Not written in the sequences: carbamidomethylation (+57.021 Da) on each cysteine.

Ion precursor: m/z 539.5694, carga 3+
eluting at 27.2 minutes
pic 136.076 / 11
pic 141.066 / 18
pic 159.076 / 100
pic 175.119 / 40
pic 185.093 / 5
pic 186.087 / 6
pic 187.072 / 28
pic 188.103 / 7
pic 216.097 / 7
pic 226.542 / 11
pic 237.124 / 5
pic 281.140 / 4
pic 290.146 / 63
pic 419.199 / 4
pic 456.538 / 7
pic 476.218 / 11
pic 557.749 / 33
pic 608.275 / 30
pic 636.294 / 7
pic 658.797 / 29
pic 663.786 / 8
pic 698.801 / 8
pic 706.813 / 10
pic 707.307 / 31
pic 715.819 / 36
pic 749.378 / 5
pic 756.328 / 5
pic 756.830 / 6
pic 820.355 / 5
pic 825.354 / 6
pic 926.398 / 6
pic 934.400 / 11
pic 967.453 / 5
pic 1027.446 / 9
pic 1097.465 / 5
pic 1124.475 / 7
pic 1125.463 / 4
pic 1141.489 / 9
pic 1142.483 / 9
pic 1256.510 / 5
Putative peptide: DANTTYNFERDDR, 0.99
PTMs: none; Chemical formula: C66H97N21O27; Error: +0.1 ppm; Matched intensity: 77%; Cleavages seen: 9 of 12; From protein: TauD/TfdA-like domain-containing protein (FOMPIDRAFT_1046262, S8FT35); Residues the ladder does not order: D1-A2, F8-E9, R10-D11
Assigned peaks: [(136.08, "immonium Y"), (159.08, "a2"), (175.12, "y1"), (186.09, "internal-AN"), (187.07, "b2"), (188.10, "internal-NT-28"), (216.10, "internal-NT"), (281.14, "y4^2"), (290.15, "y2"), (419.20, "y6^2"), (476.22, "y7^2"), (557.75, "y8^2"), (608.28, "y9^2"), (658.80, "y10^2"), (706.81, "y11-18^2"), (707.31, "y11-17^2"), (715.82, "y11^2"), (820.36, "y6-17"), (934.40, "y7-17"), (1097.47, "y8-17")]

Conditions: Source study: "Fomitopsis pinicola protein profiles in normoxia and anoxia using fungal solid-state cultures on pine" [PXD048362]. Material from Fomitopsis pinicola was analysed. The protease here was trypsin. Mass spectrometer: Orbitrap Exploris 480.